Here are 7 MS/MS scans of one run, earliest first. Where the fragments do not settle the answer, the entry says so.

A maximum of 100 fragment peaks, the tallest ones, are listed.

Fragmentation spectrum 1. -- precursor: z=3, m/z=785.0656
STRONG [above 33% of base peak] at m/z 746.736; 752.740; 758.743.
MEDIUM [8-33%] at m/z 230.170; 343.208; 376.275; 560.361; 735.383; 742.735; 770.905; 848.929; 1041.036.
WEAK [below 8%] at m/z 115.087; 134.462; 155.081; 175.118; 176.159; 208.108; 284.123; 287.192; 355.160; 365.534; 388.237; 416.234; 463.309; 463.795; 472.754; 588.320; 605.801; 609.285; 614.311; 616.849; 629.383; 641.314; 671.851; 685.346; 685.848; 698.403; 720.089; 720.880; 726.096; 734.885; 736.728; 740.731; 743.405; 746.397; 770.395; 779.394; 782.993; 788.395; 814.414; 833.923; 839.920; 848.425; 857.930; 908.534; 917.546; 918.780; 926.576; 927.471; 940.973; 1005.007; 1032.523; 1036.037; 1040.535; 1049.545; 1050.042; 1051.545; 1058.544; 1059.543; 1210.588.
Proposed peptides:
1. [+229.1629]-GEATAERPGEAAVASS[+79.9663]PSK[+229.1629] (prob. 80%)
2. [+229.1629]-GEATAERPGEAAVAS[+79.9663]SPSK[+229.1629] (prob. 15%)
Localization is not certain.
Source protein: Myristoylated alanine-rich C-kinase substrate (Marcks, P26645)
Ion assignments (best match): y(1) 376.28; y(2) 463.31; y(3) 560.36; b(1) 287.19; b(2) 416.23; b(4) 588.32; b(6) 788.40; b(7)^2+ 472.75; b(10)^2+ 614.31; b(12)^2+ 685.35; b(13)^2+ 734.89; b(14)^2+ 770.40; y(4)-H3PO4 629.38; b(7)-NH3 927.47; b(10)-NH3 1210.59; b(10)-NH3^2+ 605.80; b(11)-NH3^2+ 641.31; b(16)-H3PO4^2+ 848.43; a(2) 388.24; precursor-NH3^3+ 779.39; whole tag 230.17; b(13)^2+ isotope 735.38

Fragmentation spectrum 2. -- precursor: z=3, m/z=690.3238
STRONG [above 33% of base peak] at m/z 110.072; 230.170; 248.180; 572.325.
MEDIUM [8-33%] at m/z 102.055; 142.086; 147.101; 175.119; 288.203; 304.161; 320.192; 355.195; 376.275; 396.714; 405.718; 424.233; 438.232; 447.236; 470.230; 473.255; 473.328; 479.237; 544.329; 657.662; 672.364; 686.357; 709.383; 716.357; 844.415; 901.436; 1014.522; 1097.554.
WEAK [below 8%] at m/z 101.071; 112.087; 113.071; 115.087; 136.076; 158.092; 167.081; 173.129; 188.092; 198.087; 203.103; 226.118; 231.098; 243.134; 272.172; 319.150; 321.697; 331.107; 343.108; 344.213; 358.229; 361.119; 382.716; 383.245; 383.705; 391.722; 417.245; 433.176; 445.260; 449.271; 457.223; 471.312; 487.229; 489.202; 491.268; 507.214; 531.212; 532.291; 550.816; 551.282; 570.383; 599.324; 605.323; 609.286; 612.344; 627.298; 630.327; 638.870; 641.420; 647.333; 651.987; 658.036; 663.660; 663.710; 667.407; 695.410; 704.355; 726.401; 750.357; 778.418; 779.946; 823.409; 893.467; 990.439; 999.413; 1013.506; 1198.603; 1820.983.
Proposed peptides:
1. [+229.1629]-NEVHTM[+15.9949]LGQS[+79.9663]TEEIR (prob. 95%)
2. [+229.1629]-NEVHTM[+15.9949]LGQST[+79.9663]EEIR (prob. 5%)
Localization is not certain.
Cleavages seen: 11 of 14; Source protein: Apolipoprotein E (Apoe, P08226)
Ion assignments (best match): y(1) 175.12; y(2) 288.20; y(3) 417.25; y(5) 647.33; y(8) 999.41; b(1) 344.21; b(2) 473.26; b(3) 572.33; b(4) 709.38; b(4)^2+ 355.20; b(5)^2+ 405.72; b(6)^2+ 479.24; y(1)-NH3 158.09; y(6)-H3PO4 716.36; y(7)-H3PO4 844.42; y(8)-H3PO4 901.44; y(9)-H3PO4 1014.52; b(5)-H2O^2+ 396.71; b(6)-CH4SO 893.47; b(6)-H2O^2+ 470.23; a(2) 445.26; a(3) 544.33; precursor-H3PO4^3+ 657.66; int. TE-CO 203.10; int. TE 231.10; int. EI 243.13; imm Q 101.07; imm E 102.06; imm H 110.07; imm R-NH3 112.09; whole tag 230.17

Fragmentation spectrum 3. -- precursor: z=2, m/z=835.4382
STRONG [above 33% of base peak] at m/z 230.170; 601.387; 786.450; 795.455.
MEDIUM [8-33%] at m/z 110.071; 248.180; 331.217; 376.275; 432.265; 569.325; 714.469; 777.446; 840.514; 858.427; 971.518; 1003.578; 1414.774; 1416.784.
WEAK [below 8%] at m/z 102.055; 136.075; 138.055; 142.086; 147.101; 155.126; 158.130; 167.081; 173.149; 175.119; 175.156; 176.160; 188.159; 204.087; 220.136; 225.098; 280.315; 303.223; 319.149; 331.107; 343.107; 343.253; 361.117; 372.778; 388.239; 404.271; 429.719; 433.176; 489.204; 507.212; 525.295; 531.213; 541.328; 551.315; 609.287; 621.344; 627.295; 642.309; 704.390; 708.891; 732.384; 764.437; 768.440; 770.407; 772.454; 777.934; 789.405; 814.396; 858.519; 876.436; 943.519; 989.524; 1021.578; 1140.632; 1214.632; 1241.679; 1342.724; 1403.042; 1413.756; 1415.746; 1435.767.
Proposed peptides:
1. [+229.1629]-TTHYGS[+79.9663]LPQK[+229.1629] (prob. 99%)
Cleavages seen: 8 of 9; Source protein: Myelin basic protein (Mbp, P04370)
Ion assignments: y(1) 376.28; y(3) 601.39; y(4) 714.47; b(1) 331.22; b(2) 432.27; b(3) 569.33; b(4) 732.38; b(5) 789.41; y(6)-H3PO4 840.51; y(7)-H3PO4 1003.58; y(8)-H3PO4 1140.63; y(9)-H3PO4 1241.68; y(9)-H3PO4^2+ 621.34; b(3)-H2O 551.32; b(6)-H3PO4 858.43; b(6)-H3PO4^2+ 429.72; b(7)-H3PO4 971.52; a(1) 303.22; a(2) 404.27; a(3) 541.33; a(4) 704.39; precursor-H3PO4^2+ 786.45; imm H 110.07; imm Y 136.08; whole tag 230.17

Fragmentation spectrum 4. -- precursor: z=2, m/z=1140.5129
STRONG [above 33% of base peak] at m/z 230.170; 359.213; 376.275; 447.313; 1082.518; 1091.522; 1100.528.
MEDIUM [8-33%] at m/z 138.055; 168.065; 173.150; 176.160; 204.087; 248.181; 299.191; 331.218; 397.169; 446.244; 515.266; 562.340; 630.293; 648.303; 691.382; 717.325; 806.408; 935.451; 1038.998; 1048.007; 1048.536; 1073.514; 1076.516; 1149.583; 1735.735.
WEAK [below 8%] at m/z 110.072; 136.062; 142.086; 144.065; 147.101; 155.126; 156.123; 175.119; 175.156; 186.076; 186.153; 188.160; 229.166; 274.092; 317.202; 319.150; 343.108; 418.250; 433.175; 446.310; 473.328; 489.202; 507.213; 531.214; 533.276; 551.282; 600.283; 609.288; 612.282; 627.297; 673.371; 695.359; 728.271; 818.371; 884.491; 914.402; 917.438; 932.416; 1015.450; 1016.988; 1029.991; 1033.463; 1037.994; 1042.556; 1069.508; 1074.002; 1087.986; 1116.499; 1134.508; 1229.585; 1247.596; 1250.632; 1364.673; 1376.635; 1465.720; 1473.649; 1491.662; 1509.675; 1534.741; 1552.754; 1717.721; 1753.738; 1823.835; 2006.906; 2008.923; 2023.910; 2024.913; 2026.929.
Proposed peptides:
1. [+229.1629]-ESSDS[+79.9663]TNTTIEDEDAK[+229.1629] (prob. 95%)
Cleavages seen: 15 of 15; Source protein: Calcium/calmodulin-dependent protein kinase type II subunit beta (Camk2b, P28652)
Ion assignments: y(1) 376.28; y(2) 447.31; y(3) 562.34; y(4) 691.38; y(5) 806.41; y(6) 935.45; y(7) 1048.54; y(8) 1149.58; y(9) 1250.63; y(10) 1364.67; y(11) 1465.72; b(1) 359.21; b(2) 446.24; b(3) 533.28; b(4) 648.30; y(4)-H2O 673.37; y(6)-H2O 917.44; y(12)-H3PO4 1534.74; y(15)-H3PO4 1823.84; b(3)-H2O 515.27; b(4)-H2O 630.29; b(5)-H3PO4 717.33; b(6)-H3PO4 818.37; b(7)-H3PO4 932.42; b(8)-H3PO4 1033.46; b(9)-H3PO4 1134.51; b(10)-H3PO4 1247.60; b(11)-H3PO4 1376.64; b(12)-H3PO4 1491.66; b(14)-H3PO4 1735.74; a(1) 331.22; a(2) 418.25; precursor-H3PO4^2+ 1091.52; whole tag 230.17

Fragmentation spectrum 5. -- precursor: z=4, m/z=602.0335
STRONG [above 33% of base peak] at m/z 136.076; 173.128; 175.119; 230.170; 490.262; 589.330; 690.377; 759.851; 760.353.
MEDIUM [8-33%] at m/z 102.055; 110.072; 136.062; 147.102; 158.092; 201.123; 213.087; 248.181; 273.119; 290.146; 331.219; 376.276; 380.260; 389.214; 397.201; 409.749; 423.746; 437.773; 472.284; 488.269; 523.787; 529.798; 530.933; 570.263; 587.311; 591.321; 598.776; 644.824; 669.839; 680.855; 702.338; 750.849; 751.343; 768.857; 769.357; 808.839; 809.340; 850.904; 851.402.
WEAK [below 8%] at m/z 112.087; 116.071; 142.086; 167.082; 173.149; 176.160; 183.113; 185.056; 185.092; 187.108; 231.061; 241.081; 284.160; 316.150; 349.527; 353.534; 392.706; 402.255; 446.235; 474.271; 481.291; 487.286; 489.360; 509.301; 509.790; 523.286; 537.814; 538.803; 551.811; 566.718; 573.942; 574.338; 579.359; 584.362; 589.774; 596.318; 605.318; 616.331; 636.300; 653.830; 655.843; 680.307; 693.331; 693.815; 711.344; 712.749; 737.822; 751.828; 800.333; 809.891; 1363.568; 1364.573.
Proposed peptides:
1. [+229.1629]-TAK[+229.1629]DS[+79.9663]DDDDDVTVTVDR (prob. 99%)
Cleavages seen: 14 of 16; Source protein: Syntaxin-1A (Stx1a, O35526)
Ion assignments: y(1) 175.12; y(2) 290.15; y(3) 389.21; y(4) 490.26; y(5) 589.33; y(6) 690.38; y(12) 1364.57; b(1) 331.22; b(2) 402.26; b(3)^2+ 380.26; b(4)^2+ 437.77; b(7)^2+ 636.30; b(8)^2+ 693.82; b(10)^2+ 808.84; y(1)-NH3 158.09; y(2)-NH3 273.12; b(5)-H3PO4^2+ 472.28; b(6)-H3PO4^2+ 529.80; b(7)-H3PO4^2+ 587.31; b(8)-H3PO4^2+ 644.82; b(9)-H3PO4^2+ 702.34; b(10)-H3PO4^2+ 759.85; b(10)-NH3^2+ 800.33; int. DVT 316.15; imm R-NH3 112.09; whole tag 230.17; b(10)-H3PO4^2+ isotope 760.35; b(10)^2+ isotope 809.34

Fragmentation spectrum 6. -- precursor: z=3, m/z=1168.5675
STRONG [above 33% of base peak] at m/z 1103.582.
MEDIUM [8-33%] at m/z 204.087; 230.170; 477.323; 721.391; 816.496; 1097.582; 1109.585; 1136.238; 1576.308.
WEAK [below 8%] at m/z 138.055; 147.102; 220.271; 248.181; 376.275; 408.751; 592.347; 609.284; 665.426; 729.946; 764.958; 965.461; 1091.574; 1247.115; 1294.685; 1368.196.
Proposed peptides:
1. [+229.1629]-K[+229.1629]NDGVK[+229.1629]ESS[+79.9663]ES[+79.9663]TNTTIEDEDTK[+229.1629] (prob. 10%)
2. [+229.1629]-K[+229.1629]NDGVK[+229.1629]ES[+79.9663]S[+79.9663]ESTNTTIEDEDTK[+229.1629] (prob. 10%)
3. [+229.1629]-K[+229.1629]NDGVK[+229.1629]ES[+79.9663]SES[+79.9663]TNTTIEDEDTK[+229.1629] (prob. 10%)
4. [+229.1629]-K[+229.1629]NDGVK[+229.1629]ESS[+79.9663]ESTNT[+79.9663]TIEDEDTK[+229.1629] (prob. 5%)
Localization is not certain.
Ion assignments (best match): y(1) 376.28; y(2) 477.32; y(3) 592.35; y(4) 721.39; y(6) 965.46; b(3) 816.50; b(3)^2+ 408.75; b(6)^2+ 665.43; b(7)^2+ 729.95; whole tag 230.17

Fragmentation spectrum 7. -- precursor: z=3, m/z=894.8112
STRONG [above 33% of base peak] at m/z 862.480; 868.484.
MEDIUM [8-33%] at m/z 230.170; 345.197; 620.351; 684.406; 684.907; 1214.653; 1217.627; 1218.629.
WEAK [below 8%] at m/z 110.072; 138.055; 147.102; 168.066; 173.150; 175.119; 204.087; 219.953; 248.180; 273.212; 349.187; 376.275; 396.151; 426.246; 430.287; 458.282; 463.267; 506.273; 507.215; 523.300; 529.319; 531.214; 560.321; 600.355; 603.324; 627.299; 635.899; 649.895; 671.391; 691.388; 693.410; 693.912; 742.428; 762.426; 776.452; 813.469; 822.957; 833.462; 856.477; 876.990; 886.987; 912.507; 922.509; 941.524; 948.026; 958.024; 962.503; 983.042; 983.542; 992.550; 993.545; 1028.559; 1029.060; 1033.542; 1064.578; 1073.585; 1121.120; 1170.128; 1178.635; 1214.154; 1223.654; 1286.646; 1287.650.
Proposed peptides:
1. [+229.1629]-DLAAAAAQK[+229.1629]S[+79.9663]PSAEAAAPPPGPR (prob. 98%)
Cleavages seen: 19 of 22; Source protein: G protein-regulated inducer of neurite outgrowth 1 (Gprin1, Q3UNH4)
Ion assignments: y(1) 175.12; y(4) 426.25; y(5) 523.30; y(6) 620.35; y(7) 691.39; y(8) 762.43; y(9) 833.46; y(10) 962.50; y(11) 1033.54; y(13) 1217.63; b(1) 345.20; b(2) 458.28; b(3) 529.32; b(4) 600.36; b(5) 671.39; b(6) 742.43; b(7) 813.47; b(8) 941.52; b(9)^2+ 649.90; y(5)-NH3 506.27; y(6)-NH3 603.32; y(14)-H3PO4 1286.65; y(20)-H3PO4^2+ 1028.56; b(10)-H3PO4^2+ 684.41; b(12)-H3PO4^2+ 776.45; b(17)-H3PO4^2+ 983.04; a(2) 430.29; int. PPPG 349.19; whole tag 230.17; b(10)-H3PO4^2+ isotope 684.91; y(20)-H3PO4^2+ isotope 1029.06; y(13) isotope 1218.63; y(14)-H3PO4 isotope 1287.65

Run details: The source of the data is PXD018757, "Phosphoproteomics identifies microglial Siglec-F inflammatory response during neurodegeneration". Organism of origin: Mus musculus. The sample: method: TMT labelled, phosphopeptide enrichment, LC-MS/MS. For digestion, trypsin was used. Fragmentation by HCD.